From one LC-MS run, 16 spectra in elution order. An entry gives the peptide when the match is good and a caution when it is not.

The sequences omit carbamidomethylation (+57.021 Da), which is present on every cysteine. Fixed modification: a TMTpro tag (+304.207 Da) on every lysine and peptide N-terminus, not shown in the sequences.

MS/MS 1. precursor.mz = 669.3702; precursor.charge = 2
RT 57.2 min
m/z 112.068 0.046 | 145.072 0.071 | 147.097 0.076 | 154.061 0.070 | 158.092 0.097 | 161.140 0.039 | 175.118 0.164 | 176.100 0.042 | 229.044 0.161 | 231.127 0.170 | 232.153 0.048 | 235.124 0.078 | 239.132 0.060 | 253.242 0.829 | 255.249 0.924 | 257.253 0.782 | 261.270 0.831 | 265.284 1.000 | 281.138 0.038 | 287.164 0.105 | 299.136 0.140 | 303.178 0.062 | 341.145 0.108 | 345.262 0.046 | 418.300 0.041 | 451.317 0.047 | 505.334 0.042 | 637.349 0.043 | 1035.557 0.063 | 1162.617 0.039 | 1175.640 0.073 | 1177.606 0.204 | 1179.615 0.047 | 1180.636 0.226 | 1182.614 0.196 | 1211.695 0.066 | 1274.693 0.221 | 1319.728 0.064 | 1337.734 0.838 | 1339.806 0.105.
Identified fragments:
y1-NH3	158.092
y1	175.118
y2	303.178
b1	418.300
b2	505.334
b8	1035.557
prec	1337.734
Peptide matches: {"ISGATSVDQR": "65%", "another sequence or form": "35%"}
Observed mass: 1336.726 Da

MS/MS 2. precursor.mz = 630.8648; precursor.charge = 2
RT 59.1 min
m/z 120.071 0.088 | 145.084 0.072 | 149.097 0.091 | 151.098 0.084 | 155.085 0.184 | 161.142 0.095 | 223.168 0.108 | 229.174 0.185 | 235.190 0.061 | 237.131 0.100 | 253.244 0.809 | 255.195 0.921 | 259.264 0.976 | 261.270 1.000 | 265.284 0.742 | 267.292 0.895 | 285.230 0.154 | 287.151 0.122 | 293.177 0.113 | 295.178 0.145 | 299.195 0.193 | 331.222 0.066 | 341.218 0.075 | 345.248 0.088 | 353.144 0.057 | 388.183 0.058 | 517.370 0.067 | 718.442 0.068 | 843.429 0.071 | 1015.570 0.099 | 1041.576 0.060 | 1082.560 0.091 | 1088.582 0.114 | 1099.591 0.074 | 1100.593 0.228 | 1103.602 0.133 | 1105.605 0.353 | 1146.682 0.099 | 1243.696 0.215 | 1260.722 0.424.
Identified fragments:
y4	388.183
b2	517.370
y8	843.429
prec	1260.722
Peptide matches: {"IVAERPGTN": "50%", "LVSFTYAR": "5%", "another sequence or form": "45%"}
The evidence is split between these peptides.
Observed mass: 1259.715 Da

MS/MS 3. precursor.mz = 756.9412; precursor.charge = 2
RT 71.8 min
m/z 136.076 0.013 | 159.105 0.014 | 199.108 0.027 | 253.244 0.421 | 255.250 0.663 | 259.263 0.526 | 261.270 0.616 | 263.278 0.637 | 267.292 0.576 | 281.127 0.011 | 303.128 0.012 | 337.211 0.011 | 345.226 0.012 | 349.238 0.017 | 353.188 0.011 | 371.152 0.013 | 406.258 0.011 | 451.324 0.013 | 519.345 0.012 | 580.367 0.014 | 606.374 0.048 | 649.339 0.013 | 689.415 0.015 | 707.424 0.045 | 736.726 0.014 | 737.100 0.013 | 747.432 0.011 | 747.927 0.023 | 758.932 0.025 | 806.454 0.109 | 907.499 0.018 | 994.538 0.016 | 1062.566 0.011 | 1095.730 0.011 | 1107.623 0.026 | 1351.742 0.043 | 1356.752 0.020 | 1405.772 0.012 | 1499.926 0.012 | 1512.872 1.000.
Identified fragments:
b1	406.258
y1	451.324
b2	519.345
y2	580.367
b3	606.374
b4-H2O	689.415
b4	707.424
prec-H2O^2	747.927
y4	806.454
y5	907.499
y6	994.538
b7	1062.566
y7	1107.623
prec	1512.872
Peptide matches: {"TLSTPEEK": "85%", "another sequence or form": "15%"}
Modified residues: only the fixed ones
Molecular formula: C54[13C]14H115N11[15N]4O22
Matched intensity: 27%
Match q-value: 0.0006
Observed mass: 1511.868 Da

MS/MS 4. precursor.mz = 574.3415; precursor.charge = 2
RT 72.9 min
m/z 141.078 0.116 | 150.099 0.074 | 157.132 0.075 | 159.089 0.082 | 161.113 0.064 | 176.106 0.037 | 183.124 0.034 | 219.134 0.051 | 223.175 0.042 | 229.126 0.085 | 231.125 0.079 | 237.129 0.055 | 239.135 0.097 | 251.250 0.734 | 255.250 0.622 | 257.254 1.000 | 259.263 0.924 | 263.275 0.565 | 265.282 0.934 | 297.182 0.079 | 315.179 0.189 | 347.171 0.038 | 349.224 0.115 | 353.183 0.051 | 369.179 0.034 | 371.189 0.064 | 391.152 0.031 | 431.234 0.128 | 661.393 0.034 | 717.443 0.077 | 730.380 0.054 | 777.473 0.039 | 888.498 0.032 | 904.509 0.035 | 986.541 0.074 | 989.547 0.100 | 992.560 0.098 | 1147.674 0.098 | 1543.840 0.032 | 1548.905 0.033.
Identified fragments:
y2-NH3	229.126
y4	431.234
b4	717.443
y7	730.380
prec	1147.674
Peptide matches: {"LAIDANAR": "35%", "another sequence or form": "65%"}
Observed mass: 1146.668 Da

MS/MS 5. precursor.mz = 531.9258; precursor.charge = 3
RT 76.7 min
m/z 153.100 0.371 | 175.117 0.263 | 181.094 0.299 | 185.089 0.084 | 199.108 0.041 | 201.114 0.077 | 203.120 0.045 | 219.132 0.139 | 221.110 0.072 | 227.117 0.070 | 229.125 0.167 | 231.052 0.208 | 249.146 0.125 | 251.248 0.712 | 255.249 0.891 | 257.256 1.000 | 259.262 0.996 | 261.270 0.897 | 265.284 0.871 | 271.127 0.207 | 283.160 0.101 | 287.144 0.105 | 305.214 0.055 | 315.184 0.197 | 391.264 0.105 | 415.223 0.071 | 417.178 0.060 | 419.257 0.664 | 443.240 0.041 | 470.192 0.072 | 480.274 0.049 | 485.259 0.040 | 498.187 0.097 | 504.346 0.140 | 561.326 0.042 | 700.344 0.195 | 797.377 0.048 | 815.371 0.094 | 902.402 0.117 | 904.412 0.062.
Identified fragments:
y1	175.117
y3^2	203.120
cleaved tag	305.214
a1	391.264
b1	419.257
y4-NH3	485.259
a2	504.346
y6	700.344
y7	815.371
y8	902.402
Peptide matches: {"NLCSDDT[Dehydrated]PMVR": "55%", "NLCSDD[Dehydrated]TPMVR": "25%", "another sequence or form": "20%"}
Localization is not certain.
Observed mass: 1592.756 Da

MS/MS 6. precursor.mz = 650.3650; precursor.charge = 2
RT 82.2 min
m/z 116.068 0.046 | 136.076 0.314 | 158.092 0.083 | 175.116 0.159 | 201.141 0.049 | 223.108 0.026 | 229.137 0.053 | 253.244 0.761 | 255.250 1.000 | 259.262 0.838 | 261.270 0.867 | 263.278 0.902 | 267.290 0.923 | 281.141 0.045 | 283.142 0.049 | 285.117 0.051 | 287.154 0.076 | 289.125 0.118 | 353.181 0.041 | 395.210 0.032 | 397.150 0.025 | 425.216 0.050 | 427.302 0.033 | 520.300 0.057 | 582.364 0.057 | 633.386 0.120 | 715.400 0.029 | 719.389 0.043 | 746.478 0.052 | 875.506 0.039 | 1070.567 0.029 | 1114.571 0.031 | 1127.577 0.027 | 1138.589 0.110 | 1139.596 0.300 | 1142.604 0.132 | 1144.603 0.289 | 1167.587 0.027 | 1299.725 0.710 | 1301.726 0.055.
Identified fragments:
imm Y	136.076
y1-NH3	158.092
y1	175.116
y3	425.216
b2	520.300
b3	633.386
b4	746.478
b5	875.506
Peptide matches: {"SQLLESYR": "65%", "another sequence or form": "35%"}
Observed mass: 1298.715 Da

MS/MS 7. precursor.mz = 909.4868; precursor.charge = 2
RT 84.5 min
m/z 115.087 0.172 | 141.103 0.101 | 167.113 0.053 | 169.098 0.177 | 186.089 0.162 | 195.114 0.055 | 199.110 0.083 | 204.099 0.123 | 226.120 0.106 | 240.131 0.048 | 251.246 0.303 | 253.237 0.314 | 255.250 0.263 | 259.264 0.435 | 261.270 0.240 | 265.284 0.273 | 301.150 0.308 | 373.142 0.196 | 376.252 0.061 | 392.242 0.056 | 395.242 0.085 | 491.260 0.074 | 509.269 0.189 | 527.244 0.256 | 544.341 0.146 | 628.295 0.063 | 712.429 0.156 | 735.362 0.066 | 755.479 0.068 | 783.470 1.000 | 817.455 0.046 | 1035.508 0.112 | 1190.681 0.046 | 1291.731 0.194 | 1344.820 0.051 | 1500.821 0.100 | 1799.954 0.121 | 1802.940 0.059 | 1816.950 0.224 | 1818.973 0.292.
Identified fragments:
y2-H2O	186.089
y2	204.099
y3	301.150
b1	376.252
internal PPAAAT	509.269
y5	527.244
b3	544.341
y6	628.295
b5	712.429
b6	783.470
y11	1035.508
b11	1190.681
b12	1291.731
Peptide matches: {"APAPAAPPAAATPEPQG": "99%"}
Modified residues: only the fixed ones
Molecular formula: C75[13C]7H129N19[15N]2O25
Matched intensity: 41%
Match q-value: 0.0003
Species: Cricetulus griseus
Observed mass: 1816.959 Da

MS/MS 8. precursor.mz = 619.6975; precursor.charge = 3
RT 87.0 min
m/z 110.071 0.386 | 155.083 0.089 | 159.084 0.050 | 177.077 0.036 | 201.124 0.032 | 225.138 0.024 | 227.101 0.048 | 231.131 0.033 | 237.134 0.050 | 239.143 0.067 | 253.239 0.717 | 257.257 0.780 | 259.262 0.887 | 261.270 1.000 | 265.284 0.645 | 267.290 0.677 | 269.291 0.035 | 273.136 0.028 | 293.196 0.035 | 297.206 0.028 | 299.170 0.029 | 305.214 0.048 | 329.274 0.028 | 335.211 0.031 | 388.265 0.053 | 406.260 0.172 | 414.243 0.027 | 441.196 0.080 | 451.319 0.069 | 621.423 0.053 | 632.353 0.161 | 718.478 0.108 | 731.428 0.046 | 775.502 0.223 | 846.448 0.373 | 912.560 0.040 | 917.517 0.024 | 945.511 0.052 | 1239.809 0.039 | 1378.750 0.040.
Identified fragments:
imm H	110.071
cleaved tag	305.214
b1	406.260
internal PEVD	441.196
y1	451.319
y3	621.423
b3	632.353
y4	718.478
b4	731.428
y5	775.502
b5	846.448
y6	912.560
a6	917.517
b6	945.511
Peptide matches: {"TPEVDVHGPGLK": "99%"}
Modified residues: only the fixed ones
Molecular formula: C71[13C]14H139N17[15N]4O24
Matched intensity: 25%
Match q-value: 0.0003
Observed mass: 1856.071 Da

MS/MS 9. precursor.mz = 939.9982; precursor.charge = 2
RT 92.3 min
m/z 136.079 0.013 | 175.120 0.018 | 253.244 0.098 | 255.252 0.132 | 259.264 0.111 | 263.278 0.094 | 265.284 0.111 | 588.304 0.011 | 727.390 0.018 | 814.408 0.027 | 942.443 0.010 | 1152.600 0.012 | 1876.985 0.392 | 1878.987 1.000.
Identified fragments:
y1	175.120
y5	588.304
b4	727.390
y7	814.408
y10	1152.600
prec	1878.987
Peptide matches: {"TSAYPLQPEDANLR": "90%"}
Modified residues: only the fixed ones
Molecular formula: C76[13C]7H132N20[15N]2O27
Matched intensity: 53%
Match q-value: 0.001
Observed mass: 1877.982 Da

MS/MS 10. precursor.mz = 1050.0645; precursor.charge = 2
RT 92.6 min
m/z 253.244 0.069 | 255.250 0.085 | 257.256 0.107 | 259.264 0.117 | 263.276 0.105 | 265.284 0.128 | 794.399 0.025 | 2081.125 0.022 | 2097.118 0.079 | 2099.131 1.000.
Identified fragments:
b4	794.399
prec	2099.131
Peptide matches: {"CVTEPSAGSDVAGIK": "60%", "another sequence or form": "40%"}
Observed mass: 2098.114 Da

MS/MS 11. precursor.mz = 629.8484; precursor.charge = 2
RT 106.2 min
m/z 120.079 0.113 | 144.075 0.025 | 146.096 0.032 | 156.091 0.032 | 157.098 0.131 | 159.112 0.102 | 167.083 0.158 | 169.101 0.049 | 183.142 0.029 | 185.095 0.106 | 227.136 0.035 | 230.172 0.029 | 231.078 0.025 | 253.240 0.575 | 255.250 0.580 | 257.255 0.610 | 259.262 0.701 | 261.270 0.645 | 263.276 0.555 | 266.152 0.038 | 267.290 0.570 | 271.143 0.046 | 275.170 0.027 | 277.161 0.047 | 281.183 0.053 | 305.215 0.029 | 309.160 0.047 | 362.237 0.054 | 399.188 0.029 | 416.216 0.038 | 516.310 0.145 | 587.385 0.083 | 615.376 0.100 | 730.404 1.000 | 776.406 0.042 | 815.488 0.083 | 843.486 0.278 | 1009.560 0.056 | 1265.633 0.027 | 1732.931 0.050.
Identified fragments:
cleaved tag	305.215
b1	362.237
y4-NH3	399.188
y4	416.216
b3	516.310
a4	587.385
b4	615.376
b5	730.404
a6	815.488
b6	843.486
b8-H2O	1009.560
Peptide matches: {"GPGVDLPSVN": "99%"}
Modified residues: only the fixed ones
Molecular formula: C49[13C]7H92N12[15N]2O18
Matched intensity: 26%
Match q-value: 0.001
Observed mass: 1257.682 Da

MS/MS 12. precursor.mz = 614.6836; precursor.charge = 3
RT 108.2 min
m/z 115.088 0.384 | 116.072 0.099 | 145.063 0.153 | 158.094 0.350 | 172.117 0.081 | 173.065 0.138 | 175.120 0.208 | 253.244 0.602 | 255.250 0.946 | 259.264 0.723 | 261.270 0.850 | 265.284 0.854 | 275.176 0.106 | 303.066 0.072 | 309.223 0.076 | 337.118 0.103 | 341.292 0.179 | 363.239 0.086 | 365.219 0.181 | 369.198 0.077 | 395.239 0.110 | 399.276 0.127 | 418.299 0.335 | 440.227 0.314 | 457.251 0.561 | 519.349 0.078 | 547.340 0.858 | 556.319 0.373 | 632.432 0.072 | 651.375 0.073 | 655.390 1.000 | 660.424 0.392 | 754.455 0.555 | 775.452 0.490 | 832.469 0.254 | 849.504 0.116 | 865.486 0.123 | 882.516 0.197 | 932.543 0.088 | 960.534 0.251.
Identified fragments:
y1-NH3	158.094
y1	175.120
b1	418.299
y4-NH3	440.227
y4	457.251
a2	519.349
b2	547.340
y5	556.319
a3	632.432
y6	655.390
b3	660.424
y7	754.455
b4	775.452
b5	832.469
y8-NH3	865.486
y8	882.516
b6	960.534
Peptide matches: {"LELDGQQVVVPQGR": "99%"}
Modified residues: only the fixed ones
Molecular formula: C74[13C]7H137N21[15N]2O25
Matched intensity: 51%
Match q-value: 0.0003
Observed mass: 1841.029 Da

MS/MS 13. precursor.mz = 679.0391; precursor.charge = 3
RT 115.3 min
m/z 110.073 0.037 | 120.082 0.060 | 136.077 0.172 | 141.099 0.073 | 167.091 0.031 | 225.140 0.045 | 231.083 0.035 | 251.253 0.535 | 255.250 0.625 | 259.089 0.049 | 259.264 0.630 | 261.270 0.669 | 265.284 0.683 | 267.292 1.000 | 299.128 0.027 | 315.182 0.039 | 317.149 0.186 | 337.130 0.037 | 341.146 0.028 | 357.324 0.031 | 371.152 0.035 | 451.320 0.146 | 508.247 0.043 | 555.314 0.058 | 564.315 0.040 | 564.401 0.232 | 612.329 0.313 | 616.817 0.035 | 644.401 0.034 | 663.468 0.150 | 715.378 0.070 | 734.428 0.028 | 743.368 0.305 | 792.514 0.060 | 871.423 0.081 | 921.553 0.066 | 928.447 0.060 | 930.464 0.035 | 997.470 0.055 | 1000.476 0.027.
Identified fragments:
imm Y	136.077
y1	451.320
y2	564.401
b3	612.329
y3	663.468
a4	715.378
b4	743.368
y4	792.514
b5	871.423
y5	921.553
b6	928.447
b7-H2O	997.470
Peptide matches: {"SYGMQGSVEEVLK": "99%"}
Modified residues: only the fixed ones
Molecular formula: C77[13C]14H149N17[15N]4O28S
Matched intensity: 25%
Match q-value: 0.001
Observed mass: 2034.095 Da

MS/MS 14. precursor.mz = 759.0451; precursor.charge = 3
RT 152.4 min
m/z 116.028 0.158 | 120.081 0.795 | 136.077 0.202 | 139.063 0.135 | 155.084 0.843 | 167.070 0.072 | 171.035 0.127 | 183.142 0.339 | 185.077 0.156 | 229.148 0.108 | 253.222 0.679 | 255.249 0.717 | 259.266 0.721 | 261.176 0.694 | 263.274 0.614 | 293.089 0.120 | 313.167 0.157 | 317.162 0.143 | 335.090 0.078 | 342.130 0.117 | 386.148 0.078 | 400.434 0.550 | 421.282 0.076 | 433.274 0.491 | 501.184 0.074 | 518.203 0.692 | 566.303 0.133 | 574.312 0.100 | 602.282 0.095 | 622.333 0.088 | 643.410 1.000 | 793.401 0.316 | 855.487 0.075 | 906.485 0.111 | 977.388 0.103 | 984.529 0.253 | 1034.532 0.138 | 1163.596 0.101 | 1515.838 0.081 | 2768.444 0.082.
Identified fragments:
imm F	120.081
y2	293.089
internal PDE	342.130
internal PGAC	386.148
b1	433.274
y5	518.203
internal PDEFL	602.282
b3	643.410
b5	855.487
b6	984.529
Peptide matches: {"QPLPDEFLSSPLEPGACN": "90%"}
Modified residues: only the fixed ones
Molecular formula: C94[13C]7H156N22[15N]2O33S
Matched intensity: 32%
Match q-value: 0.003
Observed mass: 2274.113 Da

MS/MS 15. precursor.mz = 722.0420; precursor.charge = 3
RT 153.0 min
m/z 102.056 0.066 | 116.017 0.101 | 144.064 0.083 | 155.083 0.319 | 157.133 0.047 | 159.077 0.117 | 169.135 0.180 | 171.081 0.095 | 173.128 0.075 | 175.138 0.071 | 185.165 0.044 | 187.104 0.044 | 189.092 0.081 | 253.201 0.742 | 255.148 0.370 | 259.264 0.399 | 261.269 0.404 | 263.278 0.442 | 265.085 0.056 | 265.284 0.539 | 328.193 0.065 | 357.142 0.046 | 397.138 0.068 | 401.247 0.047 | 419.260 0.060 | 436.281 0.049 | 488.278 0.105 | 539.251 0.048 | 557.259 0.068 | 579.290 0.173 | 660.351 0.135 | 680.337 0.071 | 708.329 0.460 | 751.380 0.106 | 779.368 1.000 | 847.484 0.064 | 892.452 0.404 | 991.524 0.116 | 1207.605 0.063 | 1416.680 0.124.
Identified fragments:
imm E	102.056
b2-H2O	401.247
b2	419.260
b3	579.290
a4	680.337
b4	708.329
a5	751.380
b5	779.368
b6	892.452
b7	991.524
b9	1207.605
Peptide matches: {"GGCEAIVDTGTSLLVGPVD": "90%"}
Modified residues: only the fixed ones
Molecular formula: C86[13C]7H155N21[15N]2O33S
Matched intensity: 34%
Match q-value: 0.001
Species: Cricetulus griseus
Observed mass: 2163.104 Da

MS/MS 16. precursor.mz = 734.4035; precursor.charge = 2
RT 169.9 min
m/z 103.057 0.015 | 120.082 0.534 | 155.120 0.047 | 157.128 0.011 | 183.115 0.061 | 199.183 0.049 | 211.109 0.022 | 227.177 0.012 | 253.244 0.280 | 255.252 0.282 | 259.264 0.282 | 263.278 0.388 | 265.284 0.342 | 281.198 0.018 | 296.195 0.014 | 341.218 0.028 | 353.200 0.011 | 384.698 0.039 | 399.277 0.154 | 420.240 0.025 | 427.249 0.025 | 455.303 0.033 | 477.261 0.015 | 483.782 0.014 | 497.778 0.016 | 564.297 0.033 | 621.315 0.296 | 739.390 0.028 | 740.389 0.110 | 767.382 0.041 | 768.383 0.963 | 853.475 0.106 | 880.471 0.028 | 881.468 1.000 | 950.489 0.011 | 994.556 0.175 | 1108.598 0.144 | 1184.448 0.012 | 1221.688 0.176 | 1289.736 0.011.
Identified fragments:
imm F	120.082
internal LI	227.177
internal LIN	341.218
b1	420.240
b2	477.261
b3	564.297
b4	621.315
a5	740.389
b5	768.383
a6	853.475
b6	881.468
b7	994.556
b8	1108.598
b9	1221.688
Peptide matches: {"DGSGFLINLID": "99%"}
Modified residues: only the fixed ones
Molecular formula: C60[13C]7H107N13[15N]2O21
Matched intensity: 62%
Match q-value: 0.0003
Observed mass: 1466.792 Da

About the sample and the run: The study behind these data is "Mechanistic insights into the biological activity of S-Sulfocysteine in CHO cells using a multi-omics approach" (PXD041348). Organism(s): Cricetulus griseus. Proteolysis: trypsin. Recorded on timsTOF Pro.